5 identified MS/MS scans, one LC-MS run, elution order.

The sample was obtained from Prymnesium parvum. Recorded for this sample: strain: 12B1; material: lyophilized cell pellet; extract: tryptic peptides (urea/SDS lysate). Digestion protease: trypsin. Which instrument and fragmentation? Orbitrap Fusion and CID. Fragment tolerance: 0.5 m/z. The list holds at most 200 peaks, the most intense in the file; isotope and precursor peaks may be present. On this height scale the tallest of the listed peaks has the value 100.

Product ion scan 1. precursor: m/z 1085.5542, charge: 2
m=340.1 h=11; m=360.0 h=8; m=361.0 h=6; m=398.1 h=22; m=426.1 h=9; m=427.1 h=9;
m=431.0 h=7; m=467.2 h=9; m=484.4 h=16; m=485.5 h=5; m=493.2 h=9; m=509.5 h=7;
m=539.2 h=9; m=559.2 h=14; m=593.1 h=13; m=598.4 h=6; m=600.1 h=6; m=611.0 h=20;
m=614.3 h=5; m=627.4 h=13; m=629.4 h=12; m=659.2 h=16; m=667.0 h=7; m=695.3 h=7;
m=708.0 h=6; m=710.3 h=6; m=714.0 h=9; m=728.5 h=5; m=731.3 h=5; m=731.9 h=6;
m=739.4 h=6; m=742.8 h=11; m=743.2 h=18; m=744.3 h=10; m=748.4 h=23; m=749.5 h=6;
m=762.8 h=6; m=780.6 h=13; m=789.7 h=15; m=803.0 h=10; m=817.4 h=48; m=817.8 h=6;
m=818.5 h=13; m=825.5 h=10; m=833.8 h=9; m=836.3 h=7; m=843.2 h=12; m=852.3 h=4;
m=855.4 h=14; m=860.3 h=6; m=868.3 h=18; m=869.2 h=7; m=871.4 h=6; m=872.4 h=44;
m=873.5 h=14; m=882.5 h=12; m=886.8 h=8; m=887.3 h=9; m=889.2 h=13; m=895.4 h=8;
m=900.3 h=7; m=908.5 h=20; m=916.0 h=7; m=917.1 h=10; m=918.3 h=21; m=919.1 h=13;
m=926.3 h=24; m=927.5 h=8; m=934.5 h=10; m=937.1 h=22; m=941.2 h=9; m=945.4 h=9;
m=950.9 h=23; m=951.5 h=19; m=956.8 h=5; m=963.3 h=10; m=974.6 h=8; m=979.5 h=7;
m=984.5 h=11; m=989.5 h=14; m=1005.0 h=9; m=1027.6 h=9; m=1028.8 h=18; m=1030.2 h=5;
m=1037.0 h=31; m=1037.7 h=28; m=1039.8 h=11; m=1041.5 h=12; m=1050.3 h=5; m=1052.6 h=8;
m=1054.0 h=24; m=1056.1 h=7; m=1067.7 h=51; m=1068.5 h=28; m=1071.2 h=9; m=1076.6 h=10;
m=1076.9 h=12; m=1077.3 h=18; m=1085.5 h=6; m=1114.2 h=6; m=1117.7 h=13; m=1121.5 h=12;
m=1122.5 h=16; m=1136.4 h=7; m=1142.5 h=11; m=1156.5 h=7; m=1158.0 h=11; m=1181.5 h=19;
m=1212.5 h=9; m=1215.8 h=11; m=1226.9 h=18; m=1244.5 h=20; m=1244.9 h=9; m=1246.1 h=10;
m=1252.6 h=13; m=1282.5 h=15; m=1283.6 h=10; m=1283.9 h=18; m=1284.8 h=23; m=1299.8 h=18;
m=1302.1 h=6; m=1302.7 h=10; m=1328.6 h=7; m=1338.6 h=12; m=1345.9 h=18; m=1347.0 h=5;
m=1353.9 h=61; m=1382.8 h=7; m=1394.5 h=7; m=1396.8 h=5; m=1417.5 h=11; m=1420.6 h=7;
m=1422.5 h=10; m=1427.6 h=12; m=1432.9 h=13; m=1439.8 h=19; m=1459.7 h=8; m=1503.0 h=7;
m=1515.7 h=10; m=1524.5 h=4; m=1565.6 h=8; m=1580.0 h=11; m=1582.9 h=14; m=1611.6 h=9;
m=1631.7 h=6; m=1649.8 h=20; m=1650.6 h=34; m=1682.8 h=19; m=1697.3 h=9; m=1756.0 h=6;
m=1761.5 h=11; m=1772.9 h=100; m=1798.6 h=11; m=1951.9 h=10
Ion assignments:
| m/z | ion |
|---|---|
| 817.4 | y8 |
| 918.3 | y9 +T |
| 989.5 | y10 +A |
| 1244.5 | y13 +PSA |
| 803.0 | y17^2+ |
| 1772.9 | y19 +PA |
| 950.9 | y20^2+ +K |
| 398.1 | b4 |
| 926.3 | b10 |
| 1181.5 | b13 +PSA |
| 1252.6 | b14 +A |
| 1353.9 | b15 +T |
| 1649.8 | b19 |
| 900.3 | y9-18 |
| 1328.6 | y14-17 |
| 1515.7 | y16-18 |
| 908.5 | b10-18 |
| 1631.7 | b19-18 |
| 467.2 | a5 |
| 710.3 | a8 |
| 825.5 | b9 or b19^2+ |
| 1076.6 | precursor-18^2+ |
| 927.5 | b10 isotope |
Peptide matches:
* TPAKPAATSTPSAATPGAAWTSK - 99%
Modified residues: none | Species: Prymnesium parvum | Order not shown by the fragments: T1-A3, P5-A6, A7-T10, P11-A13, P16-A19, W20-K23

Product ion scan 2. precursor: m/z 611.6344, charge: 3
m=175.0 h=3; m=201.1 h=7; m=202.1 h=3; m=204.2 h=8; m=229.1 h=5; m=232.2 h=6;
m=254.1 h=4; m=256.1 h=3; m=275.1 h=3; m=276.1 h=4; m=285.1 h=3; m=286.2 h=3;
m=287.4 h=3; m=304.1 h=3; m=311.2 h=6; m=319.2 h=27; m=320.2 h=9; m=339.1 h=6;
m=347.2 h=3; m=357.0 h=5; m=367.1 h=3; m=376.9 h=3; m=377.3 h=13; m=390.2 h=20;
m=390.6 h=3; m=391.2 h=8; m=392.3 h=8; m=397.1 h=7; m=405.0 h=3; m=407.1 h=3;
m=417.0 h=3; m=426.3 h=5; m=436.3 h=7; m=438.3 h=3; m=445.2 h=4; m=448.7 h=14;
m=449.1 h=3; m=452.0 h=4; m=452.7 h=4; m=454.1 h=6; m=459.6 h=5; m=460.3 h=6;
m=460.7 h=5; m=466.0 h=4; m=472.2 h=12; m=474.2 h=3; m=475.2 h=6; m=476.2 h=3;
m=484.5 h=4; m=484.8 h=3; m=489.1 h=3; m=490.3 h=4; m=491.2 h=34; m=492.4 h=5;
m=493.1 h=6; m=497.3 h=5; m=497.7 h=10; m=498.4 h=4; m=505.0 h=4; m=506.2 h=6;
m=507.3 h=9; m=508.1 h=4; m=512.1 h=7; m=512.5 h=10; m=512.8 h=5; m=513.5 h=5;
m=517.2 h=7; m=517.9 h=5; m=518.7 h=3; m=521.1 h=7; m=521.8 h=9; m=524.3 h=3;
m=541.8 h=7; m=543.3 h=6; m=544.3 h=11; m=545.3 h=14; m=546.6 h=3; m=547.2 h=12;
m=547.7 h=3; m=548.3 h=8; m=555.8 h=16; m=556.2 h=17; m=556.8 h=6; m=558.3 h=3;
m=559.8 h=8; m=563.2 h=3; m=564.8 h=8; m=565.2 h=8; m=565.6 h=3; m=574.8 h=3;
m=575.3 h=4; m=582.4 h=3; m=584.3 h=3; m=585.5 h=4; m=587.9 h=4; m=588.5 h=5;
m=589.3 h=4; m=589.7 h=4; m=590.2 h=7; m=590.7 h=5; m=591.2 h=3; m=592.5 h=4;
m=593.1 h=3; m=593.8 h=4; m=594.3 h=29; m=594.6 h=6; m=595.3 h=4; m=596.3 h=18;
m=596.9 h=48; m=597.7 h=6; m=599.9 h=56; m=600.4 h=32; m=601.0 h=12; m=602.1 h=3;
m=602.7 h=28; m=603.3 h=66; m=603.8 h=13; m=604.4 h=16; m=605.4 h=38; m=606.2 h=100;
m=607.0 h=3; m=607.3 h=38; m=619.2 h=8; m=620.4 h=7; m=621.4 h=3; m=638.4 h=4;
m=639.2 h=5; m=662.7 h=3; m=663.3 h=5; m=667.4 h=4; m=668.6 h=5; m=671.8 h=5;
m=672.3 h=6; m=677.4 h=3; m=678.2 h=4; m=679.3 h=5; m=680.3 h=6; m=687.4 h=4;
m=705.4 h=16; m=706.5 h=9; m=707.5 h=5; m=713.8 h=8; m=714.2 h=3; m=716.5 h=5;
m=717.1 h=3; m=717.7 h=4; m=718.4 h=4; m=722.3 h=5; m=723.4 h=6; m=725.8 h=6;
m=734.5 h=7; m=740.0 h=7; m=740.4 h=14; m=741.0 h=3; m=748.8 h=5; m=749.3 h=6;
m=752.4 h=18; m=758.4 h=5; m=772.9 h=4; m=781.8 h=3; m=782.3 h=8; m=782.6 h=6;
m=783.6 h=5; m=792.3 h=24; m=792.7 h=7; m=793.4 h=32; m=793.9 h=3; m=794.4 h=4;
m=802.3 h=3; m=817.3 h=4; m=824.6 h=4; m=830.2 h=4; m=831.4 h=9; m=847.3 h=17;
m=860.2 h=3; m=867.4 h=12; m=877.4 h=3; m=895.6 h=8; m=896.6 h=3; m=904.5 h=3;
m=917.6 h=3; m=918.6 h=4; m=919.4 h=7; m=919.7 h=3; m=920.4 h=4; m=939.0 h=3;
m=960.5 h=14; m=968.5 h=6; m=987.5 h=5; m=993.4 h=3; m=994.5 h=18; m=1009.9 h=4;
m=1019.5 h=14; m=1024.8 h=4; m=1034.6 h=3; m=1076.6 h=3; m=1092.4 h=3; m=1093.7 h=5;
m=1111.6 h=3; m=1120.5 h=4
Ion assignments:
| m/z | ion |
|---|---|
| 175.0 | y1 +R |
| 319.2 | y3 +SG |
| 390.2 | y4 +A |
| 491.2 | y5 +T |
| 606.2 | y6 +D |
| 705.4 | y7 +V |
| 792.3 | y8 +S |
| 201.1 | b2 +EA |
| 555.8 | b11-18^2+ |
| 448.7 | b9-17^2+ or b9-18^2+ |
| 492.4 | y5 isotope |
| 706.5 | y7 isotope |
Peptide matches:
* EAAGDKLDLQSVDTASGR - 99%
Modified residues: none | Species: Prymnesium parvum | Order not shown by the fragments: E1-A2, A3-Q10, S16-G17

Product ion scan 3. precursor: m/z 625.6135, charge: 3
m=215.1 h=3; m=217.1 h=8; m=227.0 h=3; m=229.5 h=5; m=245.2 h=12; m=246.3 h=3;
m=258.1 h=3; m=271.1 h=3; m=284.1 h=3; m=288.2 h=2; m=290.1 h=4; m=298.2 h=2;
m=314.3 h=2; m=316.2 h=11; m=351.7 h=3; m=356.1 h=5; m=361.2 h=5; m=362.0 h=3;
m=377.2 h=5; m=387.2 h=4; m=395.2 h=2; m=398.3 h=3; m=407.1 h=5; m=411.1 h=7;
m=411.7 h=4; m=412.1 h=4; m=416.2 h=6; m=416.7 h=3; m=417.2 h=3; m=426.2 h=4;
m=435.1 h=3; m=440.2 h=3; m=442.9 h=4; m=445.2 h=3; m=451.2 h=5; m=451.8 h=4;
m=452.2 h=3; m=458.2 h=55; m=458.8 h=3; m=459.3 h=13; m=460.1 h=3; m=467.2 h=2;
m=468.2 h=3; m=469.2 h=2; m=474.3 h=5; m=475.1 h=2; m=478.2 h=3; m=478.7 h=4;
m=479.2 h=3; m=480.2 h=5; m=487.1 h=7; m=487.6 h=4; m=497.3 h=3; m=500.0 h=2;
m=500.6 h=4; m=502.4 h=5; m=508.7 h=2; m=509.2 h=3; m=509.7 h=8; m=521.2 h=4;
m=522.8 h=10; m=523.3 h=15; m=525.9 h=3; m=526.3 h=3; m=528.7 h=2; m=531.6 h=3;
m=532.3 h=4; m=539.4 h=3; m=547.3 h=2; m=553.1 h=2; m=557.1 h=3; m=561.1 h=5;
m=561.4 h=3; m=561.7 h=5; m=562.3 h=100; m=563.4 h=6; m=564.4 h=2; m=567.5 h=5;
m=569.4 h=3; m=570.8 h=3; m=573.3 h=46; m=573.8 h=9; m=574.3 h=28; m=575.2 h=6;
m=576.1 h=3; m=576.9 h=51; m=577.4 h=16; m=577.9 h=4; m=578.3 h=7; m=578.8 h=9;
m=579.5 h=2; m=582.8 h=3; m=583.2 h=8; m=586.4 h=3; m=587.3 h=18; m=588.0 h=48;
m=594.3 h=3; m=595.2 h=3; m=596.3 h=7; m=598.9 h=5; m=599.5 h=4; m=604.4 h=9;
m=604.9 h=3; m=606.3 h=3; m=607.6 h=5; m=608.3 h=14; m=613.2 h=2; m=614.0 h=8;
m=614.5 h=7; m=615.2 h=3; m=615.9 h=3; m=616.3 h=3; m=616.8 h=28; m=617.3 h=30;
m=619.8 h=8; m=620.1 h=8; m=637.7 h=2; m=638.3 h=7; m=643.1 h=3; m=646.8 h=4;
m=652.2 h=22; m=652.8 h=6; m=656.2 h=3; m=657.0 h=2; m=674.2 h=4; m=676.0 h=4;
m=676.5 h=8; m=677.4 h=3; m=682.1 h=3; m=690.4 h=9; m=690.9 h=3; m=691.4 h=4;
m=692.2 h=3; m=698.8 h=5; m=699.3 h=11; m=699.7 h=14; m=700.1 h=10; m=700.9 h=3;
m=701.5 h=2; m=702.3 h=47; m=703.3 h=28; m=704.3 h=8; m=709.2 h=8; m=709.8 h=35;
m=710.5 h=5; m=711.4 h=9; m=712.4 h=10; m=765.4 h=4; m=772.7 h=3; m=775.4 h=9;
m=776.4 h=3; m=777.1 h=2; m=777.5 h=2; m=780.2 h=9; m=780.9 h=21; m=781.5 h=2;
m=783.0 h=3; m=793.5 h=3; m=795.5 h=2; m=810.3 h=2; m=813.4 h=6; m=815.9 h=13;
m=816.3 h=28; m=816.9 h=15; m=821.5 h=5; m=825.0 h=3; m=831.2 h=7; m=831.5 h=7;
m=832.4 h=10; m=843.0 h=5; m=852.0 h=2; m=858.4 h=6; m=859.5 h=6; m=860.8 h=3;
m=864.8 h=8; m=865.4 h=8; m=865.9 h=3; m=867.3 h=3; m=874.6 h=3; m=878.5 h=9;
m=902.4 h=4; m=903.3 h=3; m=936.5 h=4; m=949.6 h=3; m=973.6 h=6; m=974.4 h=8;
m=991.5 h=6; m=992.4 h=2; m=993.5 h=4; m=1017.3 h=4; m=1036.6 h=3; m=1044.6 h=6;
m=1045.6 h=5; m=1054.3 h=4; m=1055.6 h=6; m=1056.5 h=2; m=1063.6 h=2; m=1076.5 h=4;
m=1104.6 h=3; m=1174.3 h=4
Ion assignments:
| m/z | ion |
|---|---|
| 290.1 | y2 +DR |
| 361.2 | y3 +A |
| 458.2 | y4 +P |
| 573.3 | y5 +D |
| 702.3 | y6 +E |
| 711.4 | b7 |
| 973.6 | b9 +FD |
| 1044.6 | b10 +A |
| 522.8 | b10^2+ |
| 587.3 | b11^2+ +E |
| 652.2 | b12^2+ +E |
| 573.8 | y10-18^2+ |
| 703.3 | y6 isotope |
Peptide matches:
* AAGQHFVFDAEEDPADR - 99%
Modified residues: none | Species: Prymnesium parvum | Order not shown by the fragments: A1-V7, F8-D9, D16-R17

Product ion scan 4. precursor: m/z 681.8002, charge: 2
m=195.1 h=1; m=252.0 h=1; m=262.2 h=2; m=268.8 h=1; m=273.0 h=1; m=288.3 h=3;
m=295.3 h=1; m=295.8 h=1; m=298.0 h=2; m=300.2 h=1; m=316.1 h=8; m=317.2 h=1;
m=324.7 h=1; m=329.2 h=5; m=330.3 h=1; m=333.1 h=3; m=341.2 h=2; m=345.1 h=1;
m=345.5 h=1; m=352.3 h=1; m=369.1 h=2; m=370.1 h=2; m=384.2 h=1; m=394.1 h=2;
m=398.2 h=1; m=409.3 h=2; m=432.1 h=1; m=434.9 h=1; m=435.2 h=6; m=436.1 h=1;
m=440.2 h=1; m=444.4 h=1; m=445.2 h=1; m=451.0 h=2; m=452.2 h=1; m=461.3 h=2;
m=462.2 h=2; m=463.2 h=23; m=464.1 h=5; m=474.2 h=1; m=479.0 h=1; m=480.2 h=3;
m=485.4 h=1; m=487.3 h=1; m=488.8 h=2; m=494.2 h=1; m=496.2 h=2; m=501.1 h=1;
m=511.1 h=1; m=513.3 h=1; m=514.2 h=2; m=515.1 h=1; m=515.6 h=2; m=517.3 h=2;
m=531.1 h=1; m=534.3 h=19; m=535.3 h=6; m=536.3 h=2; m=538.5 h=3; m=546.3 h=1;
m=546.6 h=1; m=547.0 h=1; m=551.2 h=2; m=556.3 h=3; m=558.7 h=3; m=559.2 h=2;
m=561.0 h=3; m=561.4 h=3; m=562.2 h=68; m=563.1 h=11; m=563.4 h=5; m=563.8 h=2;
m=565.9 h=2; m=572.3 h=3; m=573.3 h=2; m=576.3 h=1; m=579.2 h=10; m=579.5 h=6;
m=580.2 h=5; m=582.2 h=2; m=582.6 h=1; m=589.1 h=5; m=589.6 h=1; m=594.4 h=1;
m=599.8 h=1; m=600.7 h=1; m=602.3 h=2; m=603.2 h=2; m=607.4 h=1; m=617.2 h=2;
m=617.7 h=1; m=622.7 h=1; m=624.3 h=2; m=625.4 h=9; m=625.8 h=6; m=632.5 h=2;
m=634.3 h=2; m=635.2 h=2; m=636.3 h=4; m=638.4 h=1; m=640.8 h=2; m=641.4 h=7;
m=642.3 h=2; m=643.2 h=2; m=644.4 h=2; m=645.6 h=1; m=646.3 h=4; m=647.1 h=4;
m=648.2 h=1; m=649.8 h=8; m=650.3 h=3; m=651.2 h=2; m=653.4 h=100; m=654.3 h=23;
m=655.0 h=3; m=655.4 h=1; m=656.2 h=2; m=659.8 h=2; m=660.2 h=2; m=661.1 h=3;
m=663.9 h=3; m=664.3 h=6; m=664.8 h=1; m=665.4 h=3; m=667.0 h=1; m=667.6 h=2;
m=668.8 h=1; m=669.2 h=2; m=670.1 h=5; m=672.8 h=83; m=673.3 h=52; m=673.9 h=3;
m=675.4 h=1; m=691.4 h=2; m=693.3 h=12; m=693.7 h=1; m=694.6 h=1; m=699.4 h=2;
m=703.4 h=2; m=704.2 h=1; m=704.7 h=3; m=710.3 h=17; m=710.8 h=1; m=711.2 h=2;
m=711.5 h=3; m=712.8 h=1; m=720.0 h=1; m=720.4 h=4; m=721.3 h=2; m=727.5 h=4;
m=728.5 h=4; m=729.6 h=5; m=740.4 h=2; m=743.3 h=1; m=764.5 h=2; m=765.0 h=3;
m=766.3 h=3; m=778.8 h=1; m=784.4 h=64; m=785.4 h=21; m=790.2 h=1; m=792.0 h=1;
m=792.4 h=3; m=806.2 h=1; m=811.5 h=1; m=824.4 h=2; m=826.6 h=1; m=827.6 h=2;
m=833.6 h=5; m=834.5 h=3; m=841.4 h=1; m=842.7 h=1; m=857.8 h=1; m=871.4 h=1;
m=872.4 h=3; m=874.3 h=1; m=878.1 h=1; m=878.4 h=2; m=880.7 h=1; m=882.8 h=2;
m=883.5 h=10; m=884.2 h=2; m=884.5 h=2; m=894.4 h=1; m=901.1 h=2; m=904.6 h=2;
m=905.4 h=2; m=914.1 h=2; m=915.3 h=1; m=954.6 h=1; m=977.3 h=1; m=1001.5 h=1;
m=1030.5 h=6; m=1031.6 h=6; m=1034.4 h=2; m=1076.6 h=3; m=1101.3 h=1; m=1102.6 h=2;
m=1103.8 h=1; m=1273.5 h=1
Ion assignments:
| m/z | ion |
|---|---|
| 262.2 | y2 +SR |
| 409.3 | y3 +M[Oxidation] |
| 556.3 | y4 +F |
| 653.4 | y5 +P |
| 784.4 | y6 +M |
| 883.5 | y7 +V |
| 1030.5 | y8 +F |
| 333.1 | b3 +QGM[Oxidation] |
| 480.2 | b4 +F |
| 579.2 | b5 +V |
| 710.3 | b6 +M |
| 766.3 | y6-18 |
| 316.1 | b3-17 |
| 463.2 | b4-17 |
| 561.4 | b5-18 |
| 562.2 | b5-17 |
| 693.3 | b6-17 |
| 672.8 | precursor-18^2+ |
| 464.1 | b4-17 isotope |
| 563.1 | b5-17 isotope |
| 654.3 | y5 isotope |
| 785.4 | y6 isotope |
Peptide matches:
* QGM[Oxidation]FVMPFM[Oxidation]SR - 99%
Modified residues: oxidation on M3 and oxidation on M9 | Species: Prymnesium parvum | Order not shown by the fragments: Q1-M3, S10-R11

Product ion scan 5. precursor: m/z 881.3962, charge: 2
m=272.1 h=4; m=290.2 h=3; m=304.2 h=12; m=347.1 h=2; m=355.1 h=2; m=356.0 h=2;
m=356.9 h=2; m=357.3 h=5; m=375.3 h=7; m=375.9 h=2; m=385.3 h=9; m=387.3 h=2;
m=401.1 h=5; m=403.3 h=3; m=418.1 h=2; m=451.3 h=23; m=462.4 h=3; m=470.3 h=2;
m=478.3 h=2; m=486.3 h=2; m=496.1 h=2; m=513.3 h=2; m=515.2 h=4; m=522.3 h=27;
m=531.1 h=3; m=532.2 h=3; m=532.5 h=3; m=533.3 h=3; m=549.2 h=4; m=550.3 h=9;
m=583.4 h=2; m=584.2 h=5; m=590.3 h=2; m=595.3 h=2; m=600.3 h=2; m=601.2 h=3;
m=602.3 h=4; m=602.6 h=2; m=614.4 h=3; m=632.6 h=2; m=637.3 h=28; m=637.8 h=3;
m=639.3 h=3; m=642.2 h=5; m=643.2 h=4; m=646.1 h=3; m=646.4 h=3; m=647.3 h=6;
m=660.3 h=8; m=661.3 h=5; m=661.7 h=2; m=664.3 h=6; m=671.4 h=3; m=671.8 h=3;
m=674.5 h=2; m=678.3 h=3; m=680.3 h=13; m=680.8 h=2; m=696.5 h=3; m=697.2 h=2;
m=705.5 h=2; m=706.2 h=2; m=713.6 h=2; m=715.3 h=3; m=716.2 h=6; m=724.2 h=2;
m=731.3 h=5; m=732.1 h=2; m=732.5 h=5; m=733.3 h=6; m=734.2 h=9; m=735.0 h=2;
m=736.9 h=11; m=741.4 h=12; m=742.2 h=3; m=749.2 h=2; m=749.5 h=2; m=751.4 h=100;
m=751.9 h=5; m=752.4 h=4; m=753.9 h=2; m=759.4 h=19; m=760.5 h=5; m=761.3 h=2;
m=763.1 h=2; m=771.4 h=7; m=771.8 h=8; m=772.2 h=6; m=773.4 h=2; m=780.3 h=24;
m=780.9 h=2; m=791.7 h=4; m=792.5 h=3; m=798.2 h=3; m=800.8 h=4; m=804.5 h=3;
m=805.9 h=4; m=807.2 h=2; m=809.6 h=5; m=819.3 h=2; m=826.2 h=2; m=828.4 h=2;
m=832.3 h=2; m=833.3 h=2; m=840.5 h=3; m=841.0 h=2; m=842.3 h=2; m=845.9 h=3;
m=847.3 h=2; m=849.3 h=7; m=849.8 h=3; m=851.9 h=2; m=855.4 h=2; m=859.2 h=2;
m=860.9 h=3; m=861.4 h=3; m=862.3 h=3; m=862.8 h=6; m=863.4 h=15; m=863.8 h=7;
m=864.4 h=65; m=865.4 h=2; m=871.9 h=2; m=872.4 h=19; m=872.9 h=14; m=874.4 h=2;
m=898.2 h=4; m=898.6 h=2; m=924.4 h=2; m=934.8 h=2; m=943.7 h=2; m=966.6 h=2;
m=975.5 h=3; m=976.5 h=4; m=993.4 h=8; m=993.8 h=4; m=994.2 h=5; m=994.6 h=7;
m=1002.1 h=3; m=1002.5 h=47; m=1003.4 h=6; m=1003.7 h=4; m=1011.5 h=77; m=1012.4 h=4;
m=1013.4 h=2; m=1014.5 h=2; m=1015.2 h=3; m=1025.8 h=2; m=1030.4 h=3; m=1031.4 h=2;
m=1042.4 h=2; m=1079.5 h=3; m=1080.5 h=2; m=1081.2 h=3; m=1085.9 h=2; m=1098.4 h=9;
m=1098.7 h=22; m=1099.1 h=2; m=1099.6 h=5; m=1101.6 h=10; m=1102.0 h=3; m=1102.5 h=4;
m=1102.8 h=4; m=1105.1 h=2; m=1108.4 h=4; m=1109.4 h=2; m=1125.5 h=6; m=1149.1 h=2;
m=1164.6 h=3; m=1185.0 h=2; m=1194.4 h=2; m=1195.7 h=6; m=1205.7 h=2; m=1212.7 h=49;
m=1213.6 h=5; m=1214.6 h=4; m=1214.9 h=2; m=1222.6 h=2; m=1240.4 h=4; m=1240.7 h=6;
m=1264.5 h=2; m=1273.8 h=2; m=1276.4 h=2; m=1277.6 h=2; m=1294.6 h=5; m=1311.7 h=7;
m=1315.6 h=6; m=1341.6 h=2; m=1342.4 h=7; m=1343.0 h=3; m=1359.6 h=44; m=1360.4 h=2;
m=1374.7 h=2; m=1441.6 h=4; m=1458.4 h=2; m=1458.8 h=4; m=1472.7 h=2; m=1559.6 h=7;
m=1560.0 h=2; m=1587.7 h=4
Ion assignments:
| m/z | ion |
|---|---|
| 304.2 | y2 +ER |
| 451.3 | y3 +F |
| 522.3 | y4 +A |
| 637.3 | y5 +D |
| 864.4 | y7 +IN |
| 1011.5 | y8 +F |
| 1098.7 | y9 +S |
| 1212.7 | y10 +N |
| 1359.6 | y11 +M[Oxidation] |
| 680.3 | y11^2+ |
| 1472.7 | y12 +I |
| 736.9 | y12^2+ |
| 780.3 | y13^2+ +S |
| 290.2 | b3 +AMS |
| 550.3 | b5 +IM[Oxidation] |
| 664.3 | b6 +N |
| 1125.5 | b10 |
| 1311.7 | b12 +DA |
| 1458.8 | b13 +F |
| 1587.7 | b14 +E |
| 1341.6 | y11-18 |
| 272.1 | b3-18 |
| 385.3 | b4-18 |
| 647.3 | b6-17 |
| 734.2 | b7-17 |
| 1222.6 | b11-18 |
| 1441.6 | b13-17 |
| 375.3 | a4 |
| 751.4 | y6 or b7 |
| 872.4 | precursor-18^2+ |
| 865.4 | y7 isotope |
| 1012.4 | y8 isotope |
| 1213.6 | y10 isotope |
| 1360.4 | y11 isotope |
Peptide matches:
* AMSIM[Oxidation]NSFINDAFER - 99%
Modified residues: oxidation on M5 | Order not shown by the fragments: A1-M2, I9-N10